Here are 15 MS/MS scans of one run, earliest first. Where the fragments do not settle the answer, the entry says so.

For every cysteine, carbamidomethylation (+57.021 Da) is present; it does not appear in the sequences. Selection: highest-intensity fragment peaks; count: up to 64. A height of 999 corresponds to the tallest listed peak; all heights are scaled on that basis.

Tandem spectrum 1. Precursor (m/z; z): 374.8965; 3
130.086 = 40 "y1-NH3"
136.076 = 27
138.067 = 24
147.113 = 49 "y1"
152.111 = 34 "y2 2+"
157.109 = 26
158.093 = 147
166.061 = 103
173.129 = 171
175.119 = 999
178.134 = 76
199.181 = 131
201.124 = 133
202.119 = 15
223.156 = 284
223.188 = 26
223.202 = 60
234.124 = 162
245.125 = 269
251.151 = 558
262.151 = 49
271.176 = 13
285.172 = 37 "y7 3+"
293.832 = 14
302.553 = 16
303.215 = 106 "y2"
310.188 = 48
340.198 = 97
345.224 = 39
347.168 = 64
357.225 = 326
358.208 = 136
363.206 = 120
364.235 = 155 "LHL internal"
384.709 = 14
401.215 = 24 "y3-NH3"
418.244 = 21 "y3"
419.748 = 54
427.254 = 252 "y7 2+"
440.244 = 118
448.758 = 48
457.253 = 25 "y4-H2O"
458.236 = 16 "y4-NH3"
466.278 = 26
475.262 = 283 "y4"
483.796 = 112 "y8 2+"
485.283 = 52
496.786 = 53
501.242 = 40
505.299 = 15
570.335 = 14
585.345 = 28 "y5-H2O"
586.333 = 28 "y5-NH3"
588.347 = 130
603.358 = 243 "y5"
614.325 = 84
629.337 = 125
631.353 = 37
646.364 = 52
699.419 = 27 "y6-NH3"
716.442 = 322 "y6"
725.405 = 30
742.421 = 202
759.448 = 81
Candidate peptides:
1) [Carbamyl]-ILHLKGDRK [favoured, 70%]
2) ILHLK[Carbamyl]GDRK [outside chance, 10%]
3) something else [outside chance, 20%]
These differ only in where the modification sits.
Neutral mass: 1121.668 Da

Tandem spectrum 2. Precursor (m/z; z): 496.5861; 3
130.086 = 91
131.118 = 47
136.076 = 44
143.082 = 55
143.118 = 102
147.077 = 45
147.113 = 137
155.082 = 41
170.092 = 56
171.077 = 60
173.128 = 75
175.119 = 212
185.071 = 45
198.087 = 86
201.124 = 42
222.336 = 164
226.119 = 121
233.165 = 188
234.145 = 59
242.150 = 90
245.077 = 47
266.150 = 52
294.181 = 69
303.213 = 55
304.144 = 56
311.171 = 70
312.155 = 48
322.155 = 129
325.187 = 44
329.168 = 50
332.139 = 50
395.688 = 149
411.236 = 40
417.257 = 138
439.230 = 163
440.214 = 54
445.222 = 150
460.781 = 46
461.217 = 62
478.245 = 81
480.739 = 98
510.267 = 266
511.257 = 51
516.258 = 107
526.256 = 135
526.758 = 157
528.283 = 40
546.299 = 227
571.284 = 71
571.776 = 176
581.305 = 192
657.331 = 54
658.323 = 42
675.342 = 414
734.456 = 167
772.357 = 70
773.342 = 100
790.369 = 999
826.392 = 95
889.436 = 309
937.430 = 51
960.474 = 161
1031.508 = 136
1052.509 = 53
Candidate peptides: no reliable match
Neutral mass: 1486.736 Da

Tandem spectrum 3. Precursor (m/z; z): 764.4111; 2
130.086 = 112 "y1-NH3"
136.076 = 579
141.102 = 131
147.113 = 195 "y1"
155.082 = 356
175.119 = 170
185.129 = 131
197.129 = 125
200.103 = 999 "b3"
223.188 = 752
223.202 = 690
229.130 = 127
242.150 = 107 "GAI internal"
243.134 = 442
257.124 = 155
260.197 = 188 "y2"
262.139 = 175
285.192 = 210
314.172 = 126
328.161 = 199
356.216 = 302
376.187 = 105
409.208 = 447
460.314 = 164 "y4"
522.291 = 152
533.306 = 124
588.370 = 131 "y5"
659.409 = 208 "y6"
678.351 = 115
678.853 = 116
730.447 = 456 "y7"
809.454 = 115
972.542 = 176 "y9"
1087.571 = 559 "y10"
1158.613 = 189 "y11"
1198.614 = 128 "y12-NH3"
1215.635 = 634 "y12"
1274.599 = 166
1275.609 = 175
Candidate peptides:
1) AGAIGAN[Deamidated]NQAAQSILK [probable, 95%]
Explained intensity: 41%
Organism: Cajanus cajan
Neutral mass: 1526.808 Da

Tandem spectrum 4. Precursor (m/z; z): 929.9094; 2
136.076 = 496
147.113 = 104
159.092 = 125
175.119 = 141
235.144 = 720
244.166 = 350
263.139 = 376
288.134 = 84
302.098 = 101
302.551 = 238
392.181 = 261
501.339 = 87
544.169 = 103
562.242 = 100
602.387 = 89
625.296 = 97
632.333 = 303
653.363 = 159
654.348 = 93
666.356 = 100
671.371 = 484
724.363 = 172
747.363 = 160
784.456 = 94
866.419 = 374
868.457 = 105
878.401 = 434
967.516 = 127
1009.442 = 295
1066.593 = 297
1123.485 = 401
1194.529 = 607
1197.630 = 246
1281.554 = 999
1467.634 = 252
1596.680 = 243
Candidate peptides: no confident match
Neutral mass: 1857.804 Da

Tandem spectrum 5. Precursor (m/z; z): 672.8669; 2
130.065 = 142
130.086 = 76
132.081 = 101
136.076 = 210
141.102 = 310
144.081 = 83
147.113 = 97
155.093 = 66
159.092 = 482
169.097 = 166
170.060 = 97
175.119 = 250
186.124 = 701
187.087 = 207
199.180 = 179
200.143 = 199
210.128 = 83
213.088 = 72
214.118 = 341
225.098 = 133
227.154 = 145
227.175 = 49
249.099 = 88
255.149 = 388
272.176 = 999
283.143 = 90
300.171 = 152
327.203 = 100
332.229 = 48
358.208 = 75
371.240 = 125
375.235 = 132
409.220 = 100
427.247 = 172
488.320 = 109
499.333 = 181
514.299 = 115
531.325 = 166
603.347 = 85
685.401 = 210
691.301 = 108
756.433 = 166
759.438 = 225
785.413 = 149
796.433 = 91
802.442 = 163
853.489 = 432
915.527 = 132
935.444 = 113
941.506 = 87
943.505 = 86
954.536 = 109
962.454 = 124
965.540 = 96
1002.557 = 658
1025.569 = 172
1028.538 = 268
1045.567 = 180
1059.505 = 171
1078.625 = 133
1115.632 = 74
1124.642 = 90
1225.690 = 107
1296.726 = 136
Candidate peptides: no confident match
Neutral mass: 1343.719 Da

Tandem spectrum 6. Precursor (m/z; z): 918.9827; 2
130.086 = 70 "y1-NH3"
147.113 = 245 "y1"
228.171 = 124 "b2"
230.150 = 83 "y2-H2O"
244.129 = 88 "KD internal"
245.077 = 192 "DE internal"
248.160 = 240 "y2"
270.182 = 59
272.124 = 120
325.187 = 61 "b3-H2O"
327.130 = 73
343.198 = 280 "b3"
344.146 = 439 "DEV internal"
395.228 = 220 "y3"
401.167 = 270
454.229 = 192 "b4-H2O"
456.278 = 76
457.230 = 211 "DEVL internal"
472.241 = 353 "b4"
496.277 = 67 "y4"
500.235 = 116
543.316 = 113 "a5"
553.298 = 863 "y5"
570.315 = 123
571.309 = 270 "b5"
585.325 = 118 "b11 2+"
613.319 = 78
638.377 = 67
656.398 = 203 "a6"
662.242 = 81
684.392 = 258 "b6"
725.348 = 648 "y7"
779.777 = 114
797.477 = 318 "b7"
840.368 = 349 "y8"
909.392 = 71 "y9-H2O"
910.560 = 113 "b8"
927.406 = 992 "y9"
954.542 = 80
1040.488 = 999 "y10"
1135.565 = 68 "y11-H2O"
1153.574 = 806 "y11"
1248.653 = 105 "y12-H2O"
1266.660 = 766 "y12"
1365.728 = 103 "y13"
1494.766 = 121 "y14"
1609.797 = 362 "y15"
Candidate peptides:
1) VKDEVLLLSDGN[Deamidated]GTFTK [secure, 98%]
Explained intensity: 89%
Organism: Cajanus cajan
Neutral mass: 1835.951 Da

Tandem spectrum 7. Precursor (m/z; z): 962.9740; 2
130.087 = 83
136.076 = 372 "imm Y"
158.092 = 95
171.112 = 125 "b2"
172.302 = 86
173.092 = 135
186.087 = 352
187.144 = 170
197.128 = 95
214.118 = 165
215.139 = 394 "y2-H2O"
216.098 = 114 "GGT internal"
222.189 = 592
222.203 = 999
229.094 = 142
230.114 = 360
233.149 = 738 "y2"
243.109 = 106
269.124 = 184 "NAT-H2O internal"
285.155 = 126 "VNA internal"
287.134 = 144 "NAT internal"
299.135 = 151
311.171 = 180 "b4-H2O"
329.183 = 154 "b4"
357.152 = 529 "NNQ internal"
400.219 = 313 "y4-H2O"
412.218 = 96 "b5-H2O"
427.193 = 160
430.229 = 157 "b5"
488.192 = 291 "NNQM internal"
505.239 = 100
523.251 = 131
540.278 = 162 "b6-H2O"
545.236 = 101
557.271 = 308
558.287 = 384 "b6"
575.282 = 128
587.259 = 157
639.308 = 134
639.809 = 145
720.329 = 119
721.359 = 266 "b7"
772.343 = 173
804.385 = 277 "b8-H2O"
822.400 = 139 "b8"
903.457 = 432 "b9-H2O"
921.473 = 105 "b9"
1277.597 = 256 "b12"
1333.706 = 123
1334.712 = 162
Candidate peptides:
1) LGGTTQYTVNNQMVNATL [secure, 99%]
Explained intensity: 52%
Neutral mass: 1923.933 Da

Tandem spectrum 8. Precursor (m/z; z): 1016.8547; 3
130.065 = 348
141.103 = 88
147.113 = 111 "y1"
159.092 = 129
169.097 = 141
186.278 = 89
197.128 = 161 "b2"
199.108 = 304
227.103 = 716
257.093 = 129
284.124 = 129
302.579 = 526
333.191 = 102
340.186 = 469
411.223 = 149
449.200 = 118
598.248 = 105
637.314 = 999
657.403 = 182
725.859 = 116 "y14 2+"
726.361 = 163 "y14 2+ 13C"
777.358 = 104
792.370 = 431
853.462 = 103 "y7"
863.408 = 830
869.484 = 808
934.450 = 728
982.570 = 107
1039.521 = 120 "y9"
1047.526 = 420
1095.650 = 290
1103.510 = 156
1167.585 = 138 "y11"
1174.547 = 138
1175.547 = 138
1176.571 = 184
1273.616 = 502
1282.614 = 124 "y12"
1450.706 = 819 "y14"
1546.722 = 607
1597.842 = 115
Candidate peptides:
1) VPIPPHNVNTIDDALPADGAADVYETTLK isolated at M+2 [probable, 90%]
Explained intensity: 15%
Organism: Cajanus cajan
Neutral mass: 3047.542 Da (M+2 peak)

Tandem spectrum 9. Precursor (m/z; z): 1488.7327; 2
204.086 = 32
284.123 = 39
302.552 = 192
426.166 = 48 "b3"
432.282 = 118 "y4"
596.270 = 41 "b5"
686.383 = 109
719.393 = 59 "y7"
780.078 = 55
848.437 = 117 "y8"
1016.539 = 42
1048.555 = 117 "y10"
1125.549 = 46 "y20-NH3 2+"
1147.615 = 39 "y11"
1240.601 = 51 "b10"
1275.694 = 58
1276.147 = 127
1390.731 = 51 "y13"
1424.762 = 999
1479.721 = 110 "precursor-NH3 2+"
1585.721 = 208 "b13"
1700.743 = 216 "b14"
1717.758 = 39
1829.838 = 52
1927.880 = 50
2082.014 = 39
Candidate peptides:
1) YFDLGLPYRDETDDKVTVESAEATLK isolated at M+1 [probable, 90%]
Explained intensity: 40%
Organism: Cajanus cajan
Neutral mass: 2975.451 Da (M+1 peak)

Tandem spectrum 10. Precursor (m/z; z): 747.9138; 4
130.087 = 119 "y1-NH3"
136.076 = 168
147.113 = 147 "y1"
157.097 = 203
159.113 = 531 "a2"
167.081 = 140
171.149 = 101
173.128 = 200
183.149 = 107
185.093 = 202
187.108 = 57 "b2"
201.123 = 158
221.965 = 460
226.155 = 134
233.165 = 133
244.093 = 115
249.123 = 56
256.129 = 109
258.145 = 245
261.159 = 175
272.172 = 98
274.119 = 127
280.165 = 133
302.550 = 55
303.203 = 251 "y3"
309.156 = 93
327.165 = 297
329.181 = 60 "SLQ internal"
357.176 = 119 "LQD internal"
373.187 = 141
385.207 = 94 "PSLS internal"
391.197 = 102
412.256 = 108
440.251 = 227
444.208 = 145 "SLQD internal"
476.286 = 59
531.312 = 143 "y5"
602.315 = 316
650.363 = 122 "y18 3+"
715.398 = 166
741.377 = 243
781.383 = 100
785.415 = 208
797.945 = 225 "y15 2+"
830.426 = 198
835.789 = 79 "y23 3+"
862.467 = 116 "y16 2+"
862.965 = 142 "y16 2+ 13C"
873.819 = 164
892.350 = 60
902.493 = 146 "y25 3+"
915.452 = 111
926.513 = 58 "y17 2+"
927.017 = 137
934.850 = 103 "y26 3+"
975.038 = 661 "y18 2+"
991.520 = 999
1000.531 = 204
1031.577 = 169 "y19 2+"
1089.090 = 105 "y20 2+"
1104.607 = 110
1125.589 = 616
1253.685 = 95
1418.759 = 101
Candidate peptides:
1) SVPSLSLQDIPKEPIRVPTEVGDIN[Deamidated]GVK [probable, 85%]
2) something else [outside chance, 15%]
Explained intensity: 31%
Organism: Cajanus cajan
Neutral mass: 2987.626 Da

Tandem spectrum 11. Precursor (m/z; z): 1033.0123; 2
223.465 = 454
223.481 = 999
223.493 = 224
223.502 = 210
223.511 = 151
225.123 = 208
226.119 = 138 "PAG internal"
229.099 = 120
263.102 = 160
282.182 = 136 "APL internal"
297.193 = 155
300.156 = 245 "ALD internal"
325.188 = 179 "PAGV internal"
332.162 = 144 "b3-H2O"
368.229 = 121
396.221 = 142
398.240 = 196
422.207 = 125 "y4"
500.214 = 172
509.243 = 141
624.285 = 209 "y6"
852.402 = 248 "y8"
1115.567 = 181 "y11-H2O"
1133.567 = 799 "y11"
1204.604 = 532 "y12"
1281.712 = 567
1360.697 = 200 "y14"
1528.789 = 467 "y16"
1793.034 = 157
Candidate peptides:
1) TTFDAPAGVAPLALDMASMGK isolated at M+1 [probable, 90%]
Explained intensity: 46%
Neutral mass: 2064.010 Da (M+1 peak)

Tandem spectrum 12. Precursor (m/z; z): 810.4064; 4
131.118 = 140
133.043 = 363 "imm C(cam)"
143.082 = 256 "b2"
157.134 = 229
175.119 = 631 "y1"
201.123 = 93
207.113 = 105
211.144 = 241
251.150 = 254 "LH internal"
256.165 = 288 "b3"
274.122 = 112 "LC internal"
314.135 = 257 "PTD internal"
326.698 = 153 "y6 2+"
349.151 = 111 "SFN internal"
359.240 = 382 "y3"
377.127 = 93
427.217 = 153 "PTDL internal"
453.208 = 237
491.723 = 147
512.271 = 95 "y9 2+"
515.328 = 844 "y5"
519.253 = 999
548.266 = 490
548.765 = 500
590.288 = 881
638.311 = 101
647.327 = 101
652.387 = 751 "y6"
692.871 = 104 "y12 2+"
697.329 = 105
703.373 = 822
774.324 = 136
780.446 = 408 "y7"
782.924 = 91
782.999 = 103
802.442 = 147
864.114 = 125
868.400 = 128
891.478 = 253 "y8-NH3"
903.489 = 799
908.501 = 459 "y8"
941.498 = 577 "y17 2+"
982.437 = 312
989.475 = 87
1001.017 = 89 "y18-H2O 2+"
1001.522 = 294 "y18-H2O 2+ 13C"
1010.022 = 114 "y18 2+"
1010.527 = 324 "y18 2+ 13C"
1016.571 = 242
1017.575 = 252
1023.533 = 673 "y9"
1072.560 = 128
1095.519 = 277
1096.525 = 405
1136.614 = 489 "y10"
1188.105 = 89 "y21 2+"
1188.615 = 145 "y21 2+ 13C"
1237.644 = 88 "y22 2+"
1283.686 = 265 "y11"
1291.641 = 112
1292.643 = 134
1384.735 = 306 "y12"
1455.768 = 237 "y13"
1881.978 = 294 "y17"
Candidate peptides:
1) AALCSFNVENLHPTDLATFLDQQHGVAIR isolated at M+1 [uncertain, 50%]
2) AALCSFN[Deamidated]VENLHPTDLATFLDQQHGVAIR [outside chance, 35%]
3) AALCSFNVEN[Deamidated]LHPTDLATFLDQQHGVAIR [outside chance, 10%]
Either deamidation, or the instrument picked a heavier isotope.
Organism: Cajanus cajan
Neutral mass: 3237.596 Da (M+1 peak)

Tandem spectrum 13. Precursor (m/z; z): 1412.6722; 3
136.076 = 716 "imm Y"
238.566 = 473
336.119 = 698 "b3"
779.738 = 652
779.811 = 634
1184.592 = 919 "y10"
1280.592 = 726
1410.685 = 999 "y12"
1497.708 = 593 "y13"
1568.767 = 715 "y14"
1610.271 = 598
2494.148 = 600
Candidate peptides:
1) YGDYFGITVAGYPEAHPDVIESNGLASPEGYQNDLAYLK isolated at M+2 [uncertain, 50%]
2) YGDYFGITVAGYPEAHPDVIESN[Deamidated]GLASPEGYQNDLAYLK isolated at M+1 [outside chance, 10%]
3) something else [uncertain, 40%]
Either deamidation, or the instrument picked a heavier isotope.
Neutral mass: 4234.995 Da (M+2 peak)

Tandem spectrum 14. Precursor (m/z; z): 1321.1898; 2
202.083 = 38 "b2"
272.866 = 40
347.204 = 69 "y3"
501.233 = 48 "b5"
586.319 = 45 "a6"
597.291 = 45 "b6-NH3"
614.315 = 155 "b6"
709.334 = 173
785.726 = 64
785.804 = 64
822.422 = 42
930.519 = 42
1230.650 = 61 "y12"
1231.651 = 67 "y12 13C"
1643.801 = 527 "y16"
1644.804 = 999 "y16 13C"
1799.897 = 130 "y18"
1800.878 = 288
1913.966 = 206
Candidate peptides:
1) NSGIELILGVPNSDLQGLATNADTAR isolated at M+2 [probable, 90%]
Explained intensity: 70%
Organism: Cajanus cajan
Neutral mass: 2640.365 Da (M+2 peak)

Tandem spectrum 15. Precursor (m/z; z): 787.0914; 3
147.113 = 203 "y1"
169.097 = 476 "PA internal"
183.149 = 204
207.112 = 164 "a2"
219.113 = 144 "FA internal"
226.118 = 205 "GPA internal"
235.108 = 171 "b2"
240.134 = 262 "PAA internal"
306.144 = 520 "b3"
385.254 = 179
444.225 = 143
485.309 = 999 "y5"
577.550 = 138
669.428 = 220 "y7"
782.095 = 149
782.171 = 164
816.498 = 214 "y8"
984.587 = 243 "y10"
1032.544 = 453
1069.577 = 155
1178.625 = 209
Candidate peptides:
1) SFAAVGVDPSVMGVGPAFAIPAAVK isolated at M+1 [probable, 90%]
Explained intensity: 68%
Organism: Cajanus cajan
Neutral mass: 2358.252 Da (M+1 peak)

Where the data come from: organism=Cajanus cajan. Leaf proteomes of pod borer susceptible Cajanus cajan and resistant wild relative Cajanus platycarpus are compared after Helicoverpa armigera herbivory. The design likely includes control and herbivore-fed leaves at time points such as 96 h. Sample details: material: leaf. The protease used was trypsin. Spectrometer: Q Exactive HF.